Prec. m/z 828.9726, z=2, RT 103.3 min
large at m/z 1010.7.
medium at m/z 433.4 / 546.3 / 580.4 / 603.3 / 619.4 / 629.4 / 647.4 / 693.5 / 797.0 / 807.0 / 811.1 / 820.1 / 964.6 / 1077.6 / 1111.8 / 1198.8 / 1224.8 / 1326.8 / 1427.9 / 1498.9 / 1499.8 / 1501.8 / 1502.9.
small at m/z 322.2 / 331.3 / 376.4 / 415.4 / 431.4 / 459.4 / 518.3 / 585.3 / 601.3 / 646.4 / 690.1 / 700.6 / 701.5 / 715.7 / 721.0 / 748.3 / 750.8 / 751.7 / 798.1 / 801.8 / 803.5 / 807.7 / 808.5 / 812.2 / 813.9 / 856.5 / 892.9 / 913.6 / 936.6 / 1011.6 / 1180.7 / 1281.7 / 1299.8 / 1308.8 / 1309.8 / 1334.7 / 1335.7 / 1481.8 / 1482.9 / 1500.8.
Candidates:
#1 [+229.1629]-TQSTPGYIFGK[+229.1629], high, 99%
Formula: C71[13C]8H123N15[15N]2O21 | Calculated mass: 1655.9289 Da | Error: +1.1 ppm | Explained intensity: 63% | Bonds covered: 10 of 10 | Protein match: Arachidonate 5-lipoxygenase-activating protein (ALOX5AP, P20292) | Residues: 106-116 | Organism: Homo sapiens | Precursor neutral mass: 1655.931 Da | Residues whose order the peaks leave open: none
Annotated peaks: 376.4: y1 +K[+229.1629] | 433.4: y2 +G | 580.4: y3 +F | 693.5: y4 +I | 856.5: y5 +Y | 913.6: y6 +G | 1010.7: y7 +P | 1111.8: y8 +T | 1198.8: y9 +S | 1326.8: y10 +Q | 331.3: b1 +[+229.1629]-T | 459.4: b2 +Q | 546.3: b3 +S | 647.4: b4 +T | 964.6: b7 +PGY | 1077.6: b8 +I | 1224.8: b9 +F | 1281.7: b10 +G | 415.4: y2-18 | 1180.7: y9-18 | 1308.8: y10-18 | 629.4: b4-18 | 431.4: a2 | 619.4: a4 | 936.6: a7 | 820.1: precursor-18(2+) | 1011.6: y7 isotope

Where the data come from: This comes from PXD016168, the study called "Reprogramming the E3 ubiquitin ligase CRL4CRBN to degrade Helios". The biological material was derived from Homo sapiens. The digesting enzyme was trypsin. Tandem mass spectra were obtained on Orbitrap Fusion Lumos by means of CID fragmentation. Fragment tolerance: 0.5 m/z.